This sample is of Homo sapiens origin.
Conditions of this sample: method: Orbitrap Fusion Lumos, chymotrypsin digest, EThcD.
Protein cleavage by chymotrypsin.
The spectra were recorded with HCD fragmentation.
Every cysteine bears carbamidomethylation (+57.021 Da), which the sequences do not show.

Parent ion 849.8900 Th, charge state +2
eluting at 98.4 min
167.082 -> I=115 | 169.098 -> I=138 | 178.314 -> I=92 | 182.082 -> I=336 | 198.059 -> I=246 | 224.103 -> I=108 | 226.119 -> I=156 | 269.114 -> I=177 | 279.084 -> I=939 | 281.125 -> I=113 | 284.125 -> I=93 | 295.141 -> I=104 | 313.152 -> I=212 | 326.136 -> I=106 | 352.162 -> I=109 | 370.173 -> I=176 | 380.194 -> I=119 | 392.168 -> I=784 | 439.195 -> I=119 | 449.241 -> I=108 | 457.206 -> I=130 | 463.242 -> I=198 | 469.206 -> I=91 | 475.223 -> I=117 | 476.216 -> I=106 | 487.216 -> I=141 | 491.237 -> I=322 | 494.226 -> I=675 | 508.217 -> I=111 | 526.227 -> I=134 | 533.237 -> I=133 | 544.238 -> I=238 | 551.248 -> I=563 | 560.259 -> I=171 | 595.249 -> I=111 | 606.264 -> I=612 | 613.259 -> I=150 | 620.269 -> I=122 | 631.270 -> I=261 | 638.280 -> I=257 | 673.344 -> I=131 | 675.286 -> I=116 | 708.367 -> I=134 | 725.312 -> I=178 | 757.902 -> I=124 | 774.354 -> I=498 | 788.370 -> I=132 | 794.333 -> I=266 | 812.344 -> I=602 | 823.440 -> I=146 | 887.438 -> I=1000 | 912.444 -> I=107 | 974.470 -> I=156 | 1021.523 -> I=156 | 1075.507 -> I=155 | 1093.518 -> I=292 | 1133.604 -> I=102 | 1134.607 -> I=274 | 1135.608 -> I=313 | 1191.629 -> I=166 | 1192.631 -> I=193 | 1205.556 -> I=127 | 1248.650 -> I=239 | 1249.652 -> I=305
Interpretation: M(ox)MIVDPAISSSGPAGSY - medium / MM(ox)IVDPAISSSGPAGSY - very low
Protein: Lysosomal alpha-glucosidase (GAA, P10253)
Position in protein: 439-455
Species: Homo sapiens
Precursor neutral mass: 1697.765 Da
Fragment assignments (best match): int(PA) = 169.098, y1 = 182.082, int(GPA) = 226.119, y2 = 269.114, b2 = 279.084, int(DPA) = 284.125, int(SGPA) = 313.152, y3 = 326.136, b3 = 392.168, a4 = 463.242, y5-H2O = 476.216, b4 = 491.237, y5 = 494.226, y6-H2O = 533.237, y6 = 551.248, b5 = 606.264, y7-H2O = 620.269, y7 = 638.280, y8 = 725.312, b7 = 774.354, y9-H2O = 794.333, y9 = 812.344, b8-CH4SO = 823.440, b8 = 887.438, b9 = 974.470, y12-H2O = 1075.507, y12 = 1093.518, b12 = 1205.556